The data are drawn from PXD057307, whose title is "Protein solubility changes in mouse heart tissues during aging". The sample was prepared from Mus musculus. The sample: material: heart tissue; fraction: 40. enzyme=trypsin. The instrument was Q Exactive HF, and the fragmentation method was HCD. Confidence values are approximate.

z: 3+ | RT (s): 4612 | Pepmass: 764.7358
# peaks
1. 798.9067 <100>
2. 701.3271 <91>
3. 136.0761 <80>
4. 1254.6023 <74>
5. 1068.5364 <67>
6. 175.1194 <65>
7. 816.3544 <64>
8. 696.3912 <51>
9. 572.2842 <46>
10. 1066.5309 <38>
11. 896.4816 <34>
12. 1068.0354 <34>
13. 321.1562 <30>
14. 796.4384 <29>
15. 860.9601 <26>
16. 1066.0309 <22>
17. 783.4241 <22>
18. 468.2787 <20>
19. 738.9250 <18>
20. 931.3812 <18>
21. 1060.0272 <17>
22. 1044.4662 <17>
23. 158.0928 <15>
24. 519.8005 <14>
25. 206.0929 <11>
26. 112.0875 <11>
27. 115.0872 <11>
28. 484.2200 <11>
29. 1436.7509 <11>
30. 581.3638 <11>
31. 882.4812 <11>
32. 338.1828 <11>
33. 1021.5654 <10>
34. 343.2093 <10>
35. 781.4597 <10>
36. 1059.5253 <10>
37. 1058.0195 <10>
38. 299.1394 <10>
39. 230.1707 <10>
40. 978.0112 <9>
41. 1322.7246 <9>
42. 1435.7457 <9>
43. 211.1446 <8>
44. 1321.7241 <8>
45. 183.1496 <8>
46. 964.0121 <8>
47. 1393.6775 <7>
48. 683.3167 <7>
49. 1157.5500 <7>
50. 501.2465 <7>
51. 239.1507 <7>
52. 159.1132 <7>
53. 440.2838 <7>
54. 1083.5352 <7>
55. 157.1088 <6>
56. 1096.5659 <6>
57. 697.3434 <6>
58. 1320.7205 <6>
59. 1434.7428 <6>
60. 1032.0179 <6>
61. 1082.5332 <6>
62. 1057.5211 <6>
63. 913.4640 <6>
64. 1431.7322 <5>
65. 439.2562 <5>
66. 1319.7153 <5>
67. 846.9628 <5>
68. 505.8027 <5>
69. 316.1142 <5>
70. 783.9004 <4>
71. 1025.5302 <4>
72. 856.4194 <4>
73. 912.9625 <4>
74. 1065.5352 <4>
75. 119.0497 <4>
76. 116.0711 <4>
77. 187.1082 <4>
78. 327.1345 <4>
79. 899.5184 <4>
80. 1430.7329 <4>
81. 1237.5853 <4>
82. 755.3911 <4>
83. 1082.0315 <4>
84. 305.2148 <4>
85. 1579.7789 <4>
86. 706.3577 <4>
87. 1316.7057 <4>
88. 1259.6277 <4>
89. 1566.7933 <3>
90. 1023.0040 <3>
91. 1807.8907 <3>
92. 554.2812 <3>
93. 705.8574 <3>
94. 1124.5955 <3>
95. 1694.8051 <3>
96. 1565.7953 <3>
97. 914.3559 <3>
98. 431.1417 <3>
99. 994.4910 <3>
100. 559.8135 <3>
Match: [TMTpro]-YLDSVRPLLDDEAYYR - 0.99
Modified residues: a TMTpro tag on the N-terminus | Chemical formula: C98[13C]7H159N23[15N]2O32 | Error: +4.2 ppm | Matched intensity: 71% | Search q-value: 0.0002 | Protein: Carnitine O-palmitoyltransferase 1, muscle isoform (Cpt1b, Q924X2) | Position in protein: 188-203
Annotation: y1 at 175.12, y2 at 338.18, y3 at 501.25, y4 at 572.28, y5 at 701.33, y6 at 816.35, y7 at 931.38, y8 at 1044.47, y9 at 1157.55, y10 at 1254.60, y11++ at 705.86, y12++ at 755.39, y13++ at 798.91, y14++ at 856.42, y15++ at 912.96, b1 at 468.28, b2 at 581.36, b3 at 696.39, b4 at 783.42, b6++ at 519.80, b10++ at 738.93, b11++ at 796.44, b12++ at 860.96, b13++ at 896.48, b14++ at 978.01, y1-H2O at 157.11, y1-NH3 at 158.09, y2-NH3 at 321.16, y3-NH3 at 484.22, y5-H2O at 683.32, y7-NH3 at 914.36, y10-NH3 at 1237.59, y11-NH3 at 1393.68, y11-NH3++ at 697.34, y13-NH3 at 1579.78, y14-NH3 at 1694.81, y15-NH3 at 1807.89, b6-NH3 at 1021.57, b7-NH3++ at 559.81, a1 at 440.28, SV-CO internal at 159.11, PL-CO internal at 183.15, SV internal at 187.11, PL internal at 211.14, YY-CO internal at 299.14, DEA internal at 316.11, YY internal at 327.13, SVR internal at 343.21, DDEA internal at 431.14, PLLD internal at 439.26, PLLDD internal at 554.28, imm. R-NH3 at 112.09, imm. Y at 136.08, cleaved tag at 305.21, y11++ iso1 at 706.36, y15++ iso1 at 913.46